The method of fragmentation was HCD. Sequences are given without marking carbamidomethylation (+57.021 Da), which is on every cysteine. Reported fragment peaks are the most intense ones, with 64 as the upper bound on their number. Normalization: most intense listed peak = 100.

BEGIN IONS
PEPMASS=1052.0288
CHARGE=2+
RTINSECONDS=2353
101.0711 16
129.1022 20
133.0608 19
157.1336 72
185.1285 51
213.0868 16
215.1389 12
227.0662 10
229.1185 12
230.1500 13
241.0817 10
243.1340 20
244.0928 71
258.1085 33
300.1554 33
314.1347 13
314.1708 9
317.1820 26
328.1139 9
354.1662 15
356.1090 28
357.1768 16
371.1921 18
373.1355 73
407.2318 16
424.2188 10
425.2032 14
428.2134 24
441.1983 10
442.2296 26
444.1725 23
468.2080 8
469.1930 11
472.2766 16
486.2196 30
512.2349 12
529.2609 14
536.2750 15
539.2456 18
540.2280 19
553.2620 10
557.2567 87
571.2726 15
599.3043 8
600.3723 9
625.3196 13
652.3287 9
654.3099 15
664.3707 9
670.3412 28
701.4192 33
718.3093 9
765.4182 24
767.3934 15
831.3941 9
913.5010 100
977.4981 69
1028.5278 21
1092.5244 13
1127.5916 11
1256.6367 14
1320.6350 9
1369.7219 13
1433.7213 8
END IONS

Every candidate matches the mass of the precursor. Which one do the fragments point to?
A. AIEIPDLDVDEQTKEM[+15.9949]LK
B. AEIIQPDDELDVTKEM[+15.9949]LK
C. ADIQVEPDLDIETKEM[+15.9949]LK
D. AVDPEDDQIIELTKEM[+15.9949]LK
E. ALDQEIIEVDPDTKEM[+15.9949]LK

Chosen: E (ALDQEIIEVDPDTKEM[+15.9949]LK). Matched b and y ions per candidate: 6 for A, 6 for B, 6 for C, 5 for D and 13 for E.

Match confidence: very strong, 99%
Assignments: 913.5010 (y8-CH4SO); 557.2567 (b5); 373.1355 (internal DQE); 157.1336 (a2); 977.4981 (y8); 185.1285 (b2); 300.1554 (b3); 701.4192 (y6-CH4SO); 486.2196 (internal LDQE); 670.3412 (b6); 442.2296 (internal PDTK); 765.4182 (y6); 428.2134 (b4); 1028.5278 (y9-CH4SO); 129.1022 (y1-H2O); 540.2280 (b5-NH3); 539.2456 (b5-H2O); 371.1921 (internal QEI); 472.2766 (y4-CH4SO); 357.1768 (internal LDQ); 407.2318 (y3); 101.0711 (imm. Q); 571.2726 (internal PDTKE); 536.2750 (y4); 1256.6367 (y11-CH4SO); 529.2609 (a5); 1092.5244 (y9); 1369.7219 (y12-CH4SO); 314.1347 (internal PDT); 1127.5916 (y10-CH4SO); 441.1983 (internal EVDP); 652.3287 (b6-H2O); 600.3723 (y5-CH4SO); 718.3093 (internal PDTKEM[+15.9949]); 328.1139 (internal DPD); 1320.6350 (y11); 664.3707 (y5); 1433.7213 (y12)